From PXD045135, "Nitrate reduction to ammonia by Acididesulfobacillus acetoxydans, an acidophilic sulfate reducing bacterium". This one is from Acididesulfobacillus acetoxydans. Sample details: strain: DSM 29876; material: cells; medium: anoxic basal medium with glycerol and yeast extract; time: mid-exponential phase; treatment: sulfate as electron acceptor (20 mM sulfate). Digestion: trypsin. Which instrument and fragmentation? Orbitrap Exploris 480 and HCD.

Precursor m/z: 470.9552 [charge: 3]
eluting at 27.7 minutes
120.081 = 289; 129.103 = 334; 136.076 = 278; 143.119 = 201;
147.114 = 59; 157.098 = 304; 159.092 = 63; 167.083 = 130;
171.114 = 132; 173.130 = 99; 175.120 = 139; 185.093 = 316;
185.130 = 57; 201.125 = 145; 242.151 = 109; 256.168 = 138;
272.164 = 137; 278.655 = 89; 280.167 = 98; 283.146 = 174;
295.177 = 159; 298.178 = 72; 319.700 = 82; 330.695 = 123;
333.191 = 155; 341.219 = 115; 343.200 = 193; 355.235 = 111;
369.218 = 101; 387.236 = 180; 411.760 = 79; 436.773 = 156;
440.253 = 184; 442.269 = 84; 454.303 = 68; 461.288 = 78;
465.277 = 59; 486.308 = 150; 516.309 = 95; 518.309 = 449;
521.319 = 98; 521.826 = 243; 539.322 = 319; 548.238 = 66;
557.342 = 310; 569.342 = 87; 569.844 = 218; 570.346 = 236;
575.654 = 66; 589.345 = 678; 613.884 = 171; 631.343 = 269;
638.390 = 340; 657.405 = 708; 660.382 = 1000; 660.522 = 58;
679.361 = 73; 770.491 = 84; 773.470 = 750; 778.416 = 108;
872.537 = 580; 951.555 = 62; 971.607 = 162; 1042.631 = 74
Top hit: PSLAAVVLAAGKGTR [99%]
Mods: none | Elemental formula: C62H111N19O18 | Monoisotopic mass: 1409.8354 Da | Precursor mass error: +5.9 ppm | Matched intensity: 76% | Backbone bonds with an ion: 13 of 14 | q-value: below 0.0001 | Source protein: Bifunctional protein GlmU (glmU, A0A8S0WVV4) | Residues: 2-16 | Protein's organism: Acididesulfobacillus acetoxydans | Neutral mass: 1409.844 Da | Order not fixed by the main ion series: G13-T14
Peak identities: 175.120 y1; 333.191 y3; 461.288 y4; 518.309 y5; 589.345 y6; 295.177 y6++; 660.382 y7; 330.695 y7++; 773.470 y8; 387.236 y8++; 872.537 y9; 436.773 y9++; 971.607 y10; 486.308 y10++; 1042.631 y11; 521.826 y11++; 557.342 y12++; 613.884 y13++; 657.405 y14++; 185.093 b2; 298.178 b3; 369.218 b4; 440.253 b5; 539.322 b6; 638.390 b7; 167.083 b2-H2O; 280.167 b3-H2O; 157.098 a2; 341.219 a4; 465.277 p-NH3+++; 143.119 int. AV-CO; 171.114 int. AV; 173.130 int. SL-CO; 185.130 int. LA; 201.125 int. SL; 242.151 int. AAV; 256.168 int. LAA; 272.164 int. SLA; 343.200 int. SLAA; 355.235 int. LAAV